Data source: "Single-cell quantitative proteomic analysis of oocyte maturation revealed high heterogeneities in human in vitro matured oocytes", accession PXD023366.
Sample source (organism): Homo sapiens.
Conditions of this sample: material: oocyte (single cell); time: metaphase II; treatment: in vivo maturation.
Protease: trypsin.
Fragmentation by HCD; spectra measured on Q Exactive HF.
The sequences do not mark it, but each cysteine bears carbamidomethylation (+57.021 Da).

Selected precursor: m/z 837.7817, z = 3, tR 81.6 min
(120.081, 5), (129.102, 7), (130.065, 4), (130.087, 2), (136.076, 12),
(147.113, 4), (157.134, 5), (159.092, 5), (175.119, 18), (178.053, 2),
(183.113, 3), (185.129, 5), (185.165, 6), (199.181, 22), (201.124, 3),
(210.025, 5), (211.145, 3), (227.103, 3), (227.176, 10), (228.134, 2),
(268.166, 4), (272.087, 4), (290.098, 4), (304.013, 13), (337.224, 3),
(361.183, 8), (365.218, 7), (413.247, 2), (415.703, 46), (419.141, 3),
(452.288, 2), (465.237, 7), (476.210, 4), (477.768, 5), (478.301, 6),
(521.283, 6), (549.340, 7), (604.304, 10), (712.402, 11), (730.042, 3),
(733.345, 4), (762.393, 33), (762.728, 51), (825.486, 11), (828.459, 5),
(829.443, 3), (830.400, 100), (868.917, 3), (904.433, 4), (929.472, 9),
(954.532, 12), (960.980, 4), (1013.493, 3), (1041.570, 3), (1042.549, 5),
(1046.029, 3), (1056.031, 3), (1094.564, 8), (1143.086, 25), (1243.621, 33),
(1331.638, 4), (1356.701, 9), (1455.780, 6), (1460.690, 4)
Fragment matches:
175.119	y(1)
361.183	y(3)
476.210	y(4)
604.304	y(5)
733.345	y(6)
830.400	y(7)
415.703	y(7) 2+
929.472	y(8)
465.237	y(8) 2+
1042.549	y(9)
1331.638	y(12)
1460.690	y(13)
868.917	y(15) 2+
904.433	y(16) 2+
960.980	y(17) 2+
1046.029	y(19) 2+
1094.564	y(20) 2+
730.042	y(20) 3+
1143.086	y(21) 2+
762.393	y(21) 3+
227.176	b(2)
478.301	b(5)
199.181	a(2)
157.134	int LA-CO
185.129	int LA
211.145	int LP
227.103	int PE
268.166	int PGL
272.087	int SSD-H2O
290.098	int SSD
365.218	int LPPG
419.141	int ESSD
452.288	int PGLLA
549.340	int PPGLLA
136.076	immonium Y
762.728	y(21) 3+ M+1
Call: ILPPGLLAYLESSDLVPEKDADR
Chance of being right: 99%
Next best: none close
PTMs: none
Molecular formula: C113H183N27O37
Calculated mass: 2510.3268 Da
Mass error: -1.4 ppm
Matched intensity: 72%
Bond coverage: 17 of 22
From protein: DnaJ homolog subfamily C member 13 (DNAJC13, O75165)
Protein positions: 655-677
Taxon: Homo sapiens
Observed mass: 2510.323 Da